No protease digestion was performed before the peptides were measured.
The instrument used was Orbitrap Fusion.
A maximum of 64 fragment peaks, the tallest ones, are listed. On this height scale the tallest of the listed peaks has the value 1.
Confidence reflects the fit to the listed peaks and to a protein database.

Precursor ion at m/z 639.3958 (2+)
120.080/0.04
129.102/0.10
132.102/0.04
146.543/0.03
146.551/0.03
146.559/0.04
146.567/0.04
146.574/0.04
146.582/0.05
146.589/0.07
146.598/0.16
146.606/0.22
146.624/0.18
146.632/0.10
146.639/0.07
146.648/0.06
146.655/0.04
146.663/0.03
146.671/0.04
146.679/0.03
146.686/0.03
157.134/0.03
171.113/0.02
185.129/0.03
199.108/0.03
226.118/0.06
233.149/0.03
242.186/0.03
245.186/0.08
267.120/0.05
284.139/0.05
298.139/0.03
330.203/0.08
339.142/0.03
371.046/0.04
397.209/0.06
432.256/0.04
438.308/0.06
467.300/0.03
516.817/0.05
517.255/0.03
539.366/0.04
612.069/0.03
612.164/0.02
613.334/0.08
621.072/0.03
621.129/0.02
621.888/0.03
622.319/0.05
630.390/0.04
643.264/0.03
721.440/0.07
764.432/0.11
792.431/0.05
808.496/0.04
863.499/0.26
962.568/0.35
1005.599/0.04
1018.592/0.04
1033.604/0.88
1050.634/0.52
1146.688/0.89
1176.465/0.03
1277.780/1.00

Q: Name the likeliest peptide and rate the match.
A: KLPQPEAVVALL
Match confidence: 0.99
Alternatives: none close

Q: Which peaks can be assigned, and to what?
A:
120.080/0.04 [unknown]
129.102/0.10 [unknown]
132.102/0.04 [y1]
146.543/0.03 [unknown]
146.551/0.03 [unknown]
146.559/0.04 [unknown]
146.567/0.04 [unknown]
146.574/0.04 [unknown]
146.582/0.05 [unknown]
146.589/0.07 [unknown]
146.598/0.16 [unknown]
146.606/0.22 [unknown]
146.624/0.18 [unknown]
146.632/0.10 [unknown]
146.639/0.07 [unknown]
146.648/0.06 [unknown]
146.655/0.04 [unknown]
146.663/0.03 [unknown]
146.671/0.04 [unknown]
146.679/0.03 [unknown]
146.686/0.03 [unknown]
157.134/0.03 [int(AL-CO)]
171.113/0.02 [int(AV)]
185.129/0.03 [int(AL)]
199.108/0.03 [unknown]
226.118/0.06 [int(PQ)]
233.149/0.03 [unknown]
242.186/0.03 [b2]
245.186/0.08 [y2]
267.120/0.05 [unknown]
284.139/0.05 [unknown]
298.139/0.03 [int(PEA)]
330.203/0.08 [unknown]
339.142/0.03 [unknown]
371.046/0.04 [unknown]
397.209/0.06 [int(PEAV)]
432.256/0.04 [b8^2]
438.308/0.06 [unknown]
467.300/0.03 [b4]
516.817/0.05 [unknown]
517.255/0.03 [unknown]
539.366/0.04 [unknown]
612.069/0.03 [unknown]
612.164/0.02 [unknown]
613.334/0.08 [unknown]
621.072/0.03 [unknown]
621.129/0.02 [unknown]
621.888/0.03 [unknown]
622.319/0.05 [int(PQPEAV)]
630.390/0.04 [prec-H2O^2]
643.264/0.03 [unknown]
721.440/0.07 [unknown]
764.432/0.11 [b7]
792.431/0.05 [unknown]
808.496/0.04 [unknown]
863.499/0.26 [b8]
962.568/0.35 [b9]
1005.599/0.04 [unknown]
1018.592/0.04 [y10-H2O]
1033.604/0.88 [b10]
1050.634/0.52 [unknown]
1146.688/0.89 [b11]
1176.465/0.03 [unknown]
1277.780/1.00 [prec]

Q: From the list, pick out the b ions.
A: b2, b4, b7, b8, b9, b10 and b11.

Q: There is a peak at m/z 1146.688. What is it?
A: m/z 1146.688 is b11: the first 11 residues (KLPQPEAVVAL), charge 1+.

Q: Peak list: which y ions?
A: y1 and y2.